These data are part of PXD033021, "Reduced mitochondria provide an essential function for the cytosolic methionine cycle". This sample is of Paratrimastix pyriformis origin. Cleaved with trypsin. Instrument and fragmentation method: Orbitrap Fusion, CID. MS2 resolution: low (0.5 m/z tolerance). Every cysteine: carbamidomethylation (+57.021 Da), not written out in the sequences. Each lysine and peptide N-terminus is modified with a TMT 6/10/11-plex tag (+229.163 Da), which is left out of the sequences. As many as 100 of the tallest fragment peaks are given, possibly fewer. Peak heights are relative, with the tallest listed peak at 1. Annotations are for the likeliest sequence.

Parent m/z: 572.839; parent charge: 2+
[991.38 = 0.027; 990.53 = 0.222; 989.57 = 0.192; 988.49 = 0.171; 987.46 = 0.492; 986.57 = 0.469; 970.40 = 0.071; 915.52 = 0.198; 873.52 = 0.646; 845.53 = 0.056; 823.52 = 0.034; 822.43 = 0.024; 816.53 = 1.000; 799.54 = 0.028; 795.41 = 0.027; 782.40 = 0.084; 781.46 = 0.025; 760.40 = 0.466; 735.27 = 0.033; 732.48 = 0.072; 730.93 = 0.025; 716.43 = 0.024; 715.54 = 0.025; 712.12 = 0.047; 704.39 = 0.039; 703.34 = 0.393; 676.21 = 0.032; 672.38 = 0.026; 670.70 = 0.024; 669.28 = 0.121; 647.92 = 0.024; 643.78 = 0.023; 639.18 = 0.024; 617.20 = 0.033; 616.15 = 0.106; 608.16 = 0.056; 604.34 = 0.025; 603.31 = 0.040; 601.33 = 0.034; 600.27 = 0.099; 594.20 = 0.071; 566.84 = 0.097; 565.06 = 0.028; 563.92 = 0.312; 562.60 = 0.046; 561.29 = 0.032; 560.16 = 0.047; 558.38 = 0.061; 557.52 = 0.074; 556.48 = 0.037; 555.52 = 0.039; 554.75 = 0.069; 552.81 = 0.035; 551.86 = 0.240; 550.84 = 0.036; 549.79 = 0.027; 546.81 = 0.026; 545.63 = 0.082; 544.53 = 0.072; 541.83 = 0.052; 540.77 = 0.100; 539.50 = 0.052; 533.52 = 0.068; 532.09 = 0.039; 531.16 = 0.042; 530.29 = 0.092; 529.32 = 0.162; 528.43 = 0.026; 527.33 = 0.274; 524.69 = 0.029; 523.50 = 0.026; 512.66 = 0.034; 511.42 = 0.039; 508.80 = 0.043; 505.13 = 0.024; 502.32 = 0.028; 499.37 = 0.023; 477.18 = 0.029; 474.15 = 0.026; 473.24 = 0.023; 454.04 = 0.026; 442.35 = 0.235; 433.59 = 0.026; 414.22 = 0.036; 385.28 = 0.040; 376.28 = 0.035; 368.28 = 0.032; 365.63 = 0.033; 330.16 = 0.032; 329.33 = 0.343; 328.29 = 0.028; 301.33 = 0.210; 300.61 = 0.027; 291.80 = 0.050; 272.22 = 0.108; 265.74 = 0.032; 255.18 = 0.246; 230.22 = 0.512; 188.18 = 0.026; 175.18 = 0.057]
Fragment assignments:
- 175.18: y1
- 255.18: y2-NH3
- 272.22: y2
- 301.33: a1
- 329.33: b1
- 368.28: y3-NH3
- 385.28: y3
- 442.35: b2
- 511.42: b3-H2O
- 527.33: y4-H2O
- 528.43: y4-H2O iso1
- 529.32: b3
- 563.92: prec-H2O 2+
- 600.27: b4
- 601.33: b4 iso1
- 703.34: y6
- 704.39: y6 iso1
- 760.40: b5
- 816.53: y7
- 873.52: b6
Sequence: VLSACLPR
ID confidence: 80%
Alternative assignments: VLSACIPR, probability 20%
Mass alone cannot separate the I and L versions.
Observed mass: 1143.663 Da